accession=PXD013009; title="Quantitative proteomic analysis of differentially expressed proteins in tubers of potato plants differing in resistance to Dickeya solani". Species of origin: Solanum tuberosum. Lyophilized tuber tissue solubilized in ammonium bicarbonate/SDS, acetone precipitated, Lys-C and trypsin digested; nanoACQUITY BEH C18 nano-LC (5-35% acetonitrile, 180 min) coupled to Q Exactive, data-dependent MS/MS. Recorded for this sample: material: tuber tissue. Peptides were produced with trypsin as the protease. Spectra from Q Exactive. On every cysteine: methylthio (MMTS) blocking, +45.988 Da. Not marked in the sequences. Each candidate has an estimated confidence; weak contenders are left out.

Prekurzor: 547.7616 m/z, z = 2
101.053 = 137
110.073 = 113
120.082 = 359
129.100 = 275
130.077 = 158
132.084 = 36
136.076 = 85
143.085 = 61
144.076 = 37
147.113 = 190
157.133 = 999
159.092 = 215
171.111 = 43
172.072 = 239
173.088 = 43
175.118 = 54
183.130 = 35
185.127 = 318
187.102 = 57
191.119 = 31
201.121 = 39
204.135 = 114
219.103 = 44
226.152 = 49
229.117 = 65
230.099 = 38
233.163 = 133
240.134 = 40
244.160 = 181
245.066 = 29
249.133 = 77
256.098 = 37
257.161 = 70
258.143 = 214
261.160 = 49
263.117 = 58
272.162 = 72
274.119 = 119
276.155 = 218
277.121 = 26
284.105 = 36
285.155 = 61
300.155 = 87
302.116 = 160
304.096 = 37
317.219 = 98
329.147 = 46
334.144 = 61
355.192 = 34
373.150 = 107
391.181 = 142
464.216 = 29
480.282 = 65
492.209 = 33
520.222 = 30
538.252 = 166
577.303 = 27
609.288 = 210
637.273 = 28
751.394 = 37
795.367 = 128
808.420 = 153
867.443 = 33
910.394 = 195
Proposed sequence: ALDWAFDEK
Chance of being right: 0.99
Modified residues: none | Formula: C51H71N11O16 | Monoisotopic mass: 1093.5080 Da | Precursor mass error: +0.6 ppm | Matched intensity: 56% | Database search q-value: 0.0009 | Stretches of unproven order: A1-L2
Peaks accounted for: 120.082: imm. F; 147.113: y1; 157.133: a2; 159.092: imm. W; 185.127: b2; 201.121: int. LD-CO; 229.117: int. LD; 258.143: y2-H2O; 272.162: a3; 274.119: int. DW-CO; 276.155: y2; 300.155: b3; 302.116: int. DW; 373.150: int. DWA; 391.181: y3; 520.222: int. DWAF; 538.252: y4; 609.288: y5; 795.367: y6; 910.394: y7